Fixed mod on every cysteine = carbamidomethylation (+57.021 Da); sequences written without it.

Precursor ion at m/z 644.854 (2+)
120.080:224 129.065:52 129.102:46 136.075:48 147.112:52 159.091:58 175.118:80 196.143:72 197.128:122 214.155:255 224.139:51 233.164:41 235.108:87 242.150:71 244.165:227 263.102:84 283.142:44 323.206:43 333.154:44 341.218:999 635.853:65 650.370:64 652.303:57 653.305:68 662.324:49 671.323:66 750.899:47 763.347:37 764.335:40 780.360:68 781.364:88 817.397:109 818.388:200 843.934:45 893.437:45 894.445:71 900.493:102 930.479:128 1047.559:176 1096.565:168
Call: QIFGQNFIPPK
Estimated probability: 99%
Other candidates: none close
Modified residues: none
Bond coverage: 5 of 10
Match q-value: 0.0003
Taxon: Homo sapiens
Observed mass: 1287.693 Da
Order not fixed by the main ion series: Q1-I2, G4-I8
Ions assigned: [(147.112, "y_1"), (244.165, "y_2"), (341.218, "y_3"), (900.493, "y_8"), (1047.559, "y_9"), (242.150, "b_2"), (129.102, "y_1-H2O"), (323.206, "y_3-H2O"), (224.139, "b_2-H2O"), (817.397, "b_7-H2O"), (818.388, "b_7-NH3"), (930.479, "b_8-H2O"), (214.155, "a_2"), (635.853, "prec-H2O²⁺"), (333.154, "internal FGQ"), (120.080, "imm F")]

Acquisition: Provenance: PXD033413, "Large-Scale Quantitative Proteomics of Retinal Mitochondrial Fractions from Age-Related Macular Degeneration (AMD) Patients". In terms of species, the sample is from Homo sapiens. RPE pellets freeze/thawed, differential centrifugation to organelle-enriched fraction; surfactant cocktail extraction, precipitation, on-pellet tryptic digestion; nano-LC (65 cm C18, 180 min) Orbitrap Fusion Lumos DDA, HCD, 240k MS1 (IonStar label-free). Sample details: material: retinal pigment epithelium, organelle-enriched fraction; clinical group: early AMD (Minnesota Grading System stage 2). Cleavage enzyme: trypsin. Data acquired on Orbitrap Fusion Lumos.